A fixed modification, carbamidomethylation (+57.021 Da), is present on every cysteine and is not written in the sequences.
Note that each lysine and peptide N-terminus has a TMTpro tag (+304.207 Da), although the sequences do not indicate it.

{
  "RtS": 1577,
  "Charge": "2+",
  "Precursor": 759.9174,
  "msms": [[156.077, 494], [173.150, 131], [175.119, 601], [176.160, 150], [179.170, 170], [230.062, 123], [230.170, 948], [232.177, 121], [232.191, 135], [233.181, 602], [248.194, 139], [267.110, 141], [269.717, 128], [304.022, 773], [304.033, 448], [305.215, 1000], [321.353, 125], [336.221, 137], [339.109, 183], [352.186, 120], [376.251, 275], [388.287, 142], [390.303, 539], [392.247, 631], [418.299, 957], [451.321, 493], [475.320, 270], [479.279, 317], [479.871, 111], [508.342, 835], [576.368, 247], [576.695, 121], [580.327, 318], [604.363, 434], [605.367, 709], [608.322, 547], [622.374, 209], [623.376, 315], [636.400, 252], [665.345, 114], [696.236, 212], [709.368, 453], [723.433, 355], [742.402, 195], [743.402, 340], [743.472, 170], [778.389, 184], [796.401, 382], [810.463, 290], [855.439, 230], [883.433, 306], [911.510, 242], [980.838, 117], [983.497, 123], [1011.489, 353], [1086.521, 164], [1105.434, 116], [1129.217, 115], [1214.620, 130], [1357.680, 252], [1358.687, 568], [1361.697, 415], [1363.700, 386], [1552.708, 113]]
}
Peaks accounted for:
m/z 451.32: y1 +K
m/z 508.34: y2 +G
m/z 636.40: y3 +Q
m/z 723.43: y4 +S
m/z 810.46: y5 +S
m/z 911.51: y6 +T
m/z 392.25: b1 +S
m/z 479.28: b2 +S
m/z 608.32: b3 +E
m/z 709.37: b4 +T
m/z 796.40: b5 +S
m/z 883.43: b6 +S
m/z 1011.49: b7 +Q
m/z 778.39: b5-H2O
m/z 580.33: a3
m/z 855.44: a6
m/z 983.50: a7
m/z 305.22: cleaved tag
Possible peptides:
* SSETSSQGK	99%
PTMs: only the fixed ones
Molecular formula: C50[13C]14H109N13[15N]4O24
Calculated mass: 1517.8182 Da
Mass error: +1.3 ppm
Intensity explained: 35%
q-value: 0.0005
Peptide ends: one end was not made by the enzyme
Order not shown by the fragments: none

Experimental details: The specimen is from Rattus norvegicus. Experimental condition: strain: Wistar (RjHan:WI), male; material: liver; fraction: 1. Proteins were subjected to digestion with trypsin. Mass spectrometer: Q Exactive HF. Fragmentation method: HCD.